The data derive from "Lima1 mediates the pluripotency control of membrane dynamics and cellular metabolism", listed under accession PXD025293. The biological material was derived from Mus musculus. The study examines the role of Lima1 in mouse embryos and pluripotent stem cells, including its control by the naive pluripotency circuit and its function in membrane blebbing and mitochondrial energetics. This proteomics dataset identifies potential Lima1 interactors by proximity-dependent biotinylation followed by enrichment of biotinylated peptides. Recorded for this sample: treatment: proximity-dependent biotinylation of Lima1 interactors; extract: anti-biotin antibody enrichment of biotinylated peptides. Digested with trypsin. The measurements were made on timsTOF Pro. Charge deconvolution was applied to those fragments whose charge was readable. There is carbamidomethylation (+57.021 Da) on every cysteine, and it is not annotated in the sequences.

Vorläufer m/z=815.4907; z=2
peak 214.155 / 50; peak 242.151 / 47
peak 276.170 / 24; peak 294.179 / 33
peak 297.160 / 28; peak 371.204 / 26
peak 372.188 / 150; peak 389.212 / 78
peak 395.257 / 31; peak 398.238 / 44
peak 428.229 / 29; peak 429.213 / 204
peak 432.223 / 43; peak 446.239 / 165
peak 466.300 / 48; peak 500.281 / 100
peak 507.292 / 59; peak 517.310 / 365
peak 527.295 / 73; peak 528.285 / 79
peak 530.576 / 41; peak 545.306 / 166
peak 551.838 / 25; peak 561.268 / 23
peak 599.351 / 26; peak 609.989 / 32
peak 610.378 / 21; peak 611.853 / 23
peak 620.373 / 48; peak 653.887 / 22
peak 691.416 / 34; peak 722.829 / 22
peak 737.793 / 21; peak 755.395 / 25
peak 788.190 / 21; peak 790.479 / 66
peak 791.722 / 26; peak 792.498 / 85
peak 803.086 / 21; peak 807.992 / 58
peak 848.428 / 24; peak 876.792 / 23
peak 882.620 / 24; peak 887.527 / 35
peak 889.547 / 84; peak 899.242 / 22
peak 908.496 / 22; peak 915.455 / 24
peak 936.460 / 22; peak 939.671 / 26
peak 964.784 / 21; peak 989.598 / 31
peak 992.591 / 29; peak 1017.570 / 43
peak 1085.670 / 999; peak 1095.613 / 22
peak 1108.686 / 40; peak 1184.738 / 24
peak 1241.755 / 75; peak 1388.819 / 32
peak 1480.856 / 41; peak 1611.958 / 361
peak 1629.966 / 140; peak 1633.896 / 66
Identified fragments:
ion	m/z
y2	294.179
y4	507.292
y5	620.373
y6	691.416
y7	790.479
y8	889.547
y10	1085.670
y11	1184.738
y12	1241.755
y13	1388.819
b2	242.151
b3	389.212
b4	446.239
b5	545.306
y2-18	276.170
b3-18	371.204
b3-17	372.188
b4-18	428.229
b4-17	429.213
b5-18	527.295
b5-17	528.285
b10-18	992.591
a2	214.155
a5	517.310
parent	1629.966
int VALN	398.238
int PVVVA	466.300
Possible peptides:
1) QLFGVPVVVALNVFK [secure]
Calculated mass: 1628.9654 Da
Precursor mass error: +0.9 ppm
Bond coverage: 10 of 14
Source protein: Monofunctional C1-tetrahydrofolate synthase, mitochondrial (Mthfd1l, Q3V3R1)
Organism: Mus musculus
Termini: one end was not made by the enzyme
Residues whose order the peaks leave open: Q1-L2, P6-V7, N12-V13, F14-K15